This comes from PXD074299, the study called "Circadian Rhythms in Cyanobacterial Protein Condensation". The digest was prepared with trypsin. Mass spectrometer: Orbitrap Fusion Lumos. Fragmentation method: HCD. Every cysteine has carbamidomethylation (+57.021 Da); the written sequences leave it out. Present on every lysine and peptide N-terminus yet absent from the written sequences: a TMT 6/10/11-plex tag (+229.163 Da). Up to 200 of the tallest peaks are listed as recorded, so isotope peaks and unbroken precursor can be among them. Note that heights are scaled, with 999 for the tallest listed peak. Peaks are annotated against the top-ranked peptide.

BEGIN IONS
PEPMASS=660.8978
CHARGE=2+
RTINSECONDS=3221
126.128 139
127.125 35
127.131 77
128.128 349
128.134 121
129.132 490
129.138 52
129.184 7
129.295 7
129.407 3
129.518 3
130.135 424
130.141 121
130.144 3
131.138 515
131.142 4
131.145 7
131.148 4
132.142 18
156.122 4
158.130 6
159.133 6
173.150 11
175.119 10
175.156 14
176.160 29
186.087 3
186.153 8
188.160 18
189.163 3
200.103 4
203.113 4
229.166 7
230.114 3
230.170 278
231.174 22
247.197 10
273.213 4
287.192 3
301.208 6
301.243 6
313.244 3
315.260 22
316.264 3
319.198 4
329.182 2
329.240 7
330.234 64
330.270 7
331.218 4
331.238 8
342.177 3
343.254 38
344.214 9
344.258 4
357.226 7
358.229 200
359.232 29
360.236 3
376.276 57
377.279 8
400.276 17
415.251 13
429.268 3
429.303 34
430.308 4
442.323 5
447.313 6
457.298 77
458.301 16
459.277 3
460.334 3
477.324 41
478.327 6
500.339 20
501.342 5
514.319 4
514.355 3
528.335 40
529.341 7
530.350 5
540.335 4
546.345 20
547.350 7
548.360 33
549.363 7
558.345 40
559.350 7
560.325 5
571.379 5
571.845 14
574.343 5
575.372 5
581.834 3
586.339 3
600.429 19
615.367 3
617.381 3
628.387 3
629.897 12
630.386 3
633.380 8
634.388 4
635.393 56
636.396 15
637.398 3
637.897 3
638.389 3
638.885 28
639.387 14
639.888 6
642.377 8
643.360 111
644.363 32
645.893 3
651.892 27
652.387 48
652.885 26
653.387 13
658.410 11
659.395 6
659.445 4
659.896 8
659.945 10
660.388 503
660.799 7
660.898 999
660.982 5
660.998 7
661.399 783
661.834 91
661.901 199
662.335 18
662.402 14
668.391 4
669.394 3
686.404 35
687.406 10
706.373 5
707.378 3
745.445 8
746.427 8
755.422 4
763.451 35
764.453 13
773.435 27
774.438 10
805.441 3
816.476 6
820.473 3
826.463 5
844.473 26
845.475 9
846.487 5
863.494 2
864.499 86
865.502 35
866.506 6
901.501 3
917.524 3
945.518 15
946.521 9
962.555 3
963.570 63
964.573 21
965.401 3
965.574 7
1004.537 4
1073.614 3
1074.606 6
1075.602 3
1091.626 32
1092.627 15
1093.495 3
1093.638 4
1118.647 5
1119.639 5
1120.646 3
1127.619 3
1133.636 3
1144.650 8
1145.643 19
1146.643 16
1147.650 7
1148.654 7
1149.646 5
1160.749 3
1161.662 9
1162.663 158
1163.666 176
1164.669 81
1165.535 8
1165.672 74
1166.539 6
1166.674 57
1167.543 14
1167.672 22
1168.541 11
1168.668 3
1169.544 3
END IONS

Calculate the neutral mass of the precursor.
By the relation M = (m/z − 1.00728) × 2, M is 1319.781 Da.

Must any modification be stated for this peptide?
No, there is none to report.

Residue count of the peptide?
Its length is 8 residues.

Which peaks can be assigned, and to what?
376.276 (y(1) +K) | 477.324 (y(2) +T) | 548.360 (y(3) +A) | 635.393 (y(4) +S) | 763.451 (y(5) +Q) | 864.499 (y(6) +T) | 963.570 (y(7) +V) | 358.229 (b(1) +Q) | 457.298 (b(2) +V) | 558.345 (b(3) +T) | 686.404 (b(4) +Q) | 773.435 (b(5) +S) | 844.473 (b(6) +A) | 945.518 (b(7) +T) | 530.350 (y(3)-18) | 617.381 (y(4)-18) | 745.445 (y(5)-18) | 746.427 (y(5)-17) | 540.335 (b(3)-18) | 668.391 (b(4)-18) | 755.422 (b(5)-18) | 826.463 (b(6)-18) | 330.234 (a(1)) | 429.303 (a(2)) | 658.410 (a(4)) | 816.476 (a(6)) | 917.524 (a(7)) | 651.892 (precursor-18^2) | 652.387 (precursor-17^2) | 660.898 (precursor^2) | 230.114 (TQ internal) | 329.182 (VTQ internal) | 230.170 (intact tag) | 126.128 (tag reporter) | 127.125 (tag reporter) | 127.131 (tag reporter) | 128.128 (tag reporter) | 128.134 (tag reporter) | 129.132 (tag reporter) | 129.138 (tag reporter) | 130.135 (tag reporter) | 130.141 (tag reporter) | 130.144 (tag reporter) | 131.138 (tag reporter) | 131.142 (tag reporter) | 131.145 (tag reporter) | 131.148 (tag reporter) | 231.174 (intact tag iso1) | 331.238 (a(1) iso1) | 359.232 (b(1) iso1) | 360.236 (b(1) iso2) | 377.279 (y(1) iso1) | 430.308 (a(2) iso1) | 458.301 (b(2) iso1) | 478.327 (y(2) iso1) | 549.363 (y(3) iso1) | 559.350 (b(3) iso1) | 636.396 (y(4) iso1) | 637.398 (y(4) iso2) | 652.885 (precursor-17^2 iso1) | 653.387 (precursor-17^2 iso2) | 661.399 (precursor^2 iso1) | 661.901 (precursor^2 iso2) | 662.402 (precursor^2 iso3) | 669.394 (b(4)-18 iso1) | 687.406 (b(4) iso1) | 764.453 (y(5) iso1) | 774.438 (b(5) iso1) | 845.475 (b(6) iso1) | 846.487 (b(6) iso2) | 865.502 (y(6) iso1) | 866.506 (y(6) iso2) | 946.521 (b(7) iso1) | 964.573 (y(7) iso1) | 965.574 (y(7) iso2)

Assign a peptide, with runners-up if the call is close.
QVTQSATK (prob. 0.99)

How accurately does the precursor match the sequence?
The m/z calculates to 660.8980, so the error is -0.3 ppm.

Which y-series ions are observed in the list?
y1, y2, y3, y4, y5, y6 and y7.

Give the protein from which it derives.
Iron(III) ABC transporter permease protein (Synpcc7942_1407, Q31ND2), residues 534 to 541.